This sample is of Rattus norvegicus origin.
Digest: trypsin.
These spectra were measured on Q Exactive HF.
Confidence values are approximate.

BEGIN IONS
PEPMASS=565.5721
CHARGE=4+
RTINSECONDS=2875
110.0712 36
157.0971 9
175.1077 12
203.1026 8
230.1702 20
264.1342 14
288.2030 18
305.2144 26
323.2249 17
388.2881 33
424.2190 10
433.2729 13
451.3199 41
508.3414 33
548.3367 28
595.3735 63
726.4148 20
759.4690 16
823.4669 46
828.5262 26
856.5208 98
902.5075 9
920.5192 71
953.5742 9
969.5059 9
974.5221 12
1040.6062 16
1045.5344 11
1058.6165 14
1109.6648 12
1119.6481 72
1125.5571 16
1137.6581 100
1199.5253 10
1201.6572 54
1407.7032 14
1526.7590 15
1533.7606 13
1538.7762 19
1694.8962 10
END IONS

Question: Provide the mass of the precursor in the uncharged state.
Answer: The value is 2258.259 Da, the product of (m/z − 1.00728) and 4.

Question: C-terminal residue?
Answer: K = lysine.

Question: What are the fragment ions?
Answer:
175.1077 a2
203.1026 b2
305.2144 whole tag
424.2190 int. PPTQ
451.3199 y1
508.3414 y2
595.3735 y3
726.4148 y4
759.4690 int. PTQK[+304.2071]
823.4669 y5
856.5208 int. PPTQK[+304.2071]
902.5075 y6-H2O
920.5192 y6
953.5742 int. PPTQK[+304.2071]P
1040.6062 b7-H2O
1058.6165 b7
1137.6581 b8-H2O
1201.6572 y9

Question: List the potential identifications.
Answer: TTPPTQK[+304.2071]PPSPPMSGK[+304.2071]
ID confidence: almost certain

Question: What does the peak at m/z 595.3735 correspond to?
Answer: What appears at m/z 595.3735 is y3, namely the last 3 residues (SGK), charge 1+.

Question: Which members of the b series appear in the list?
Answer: b2 and b7.

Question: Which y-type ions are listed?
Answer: y1, y2, y3, y4, y5, y6 and y9.

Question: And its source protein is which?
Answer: Thyroid hormone responsive protein (Abi2, O35823), residues 98 to 113.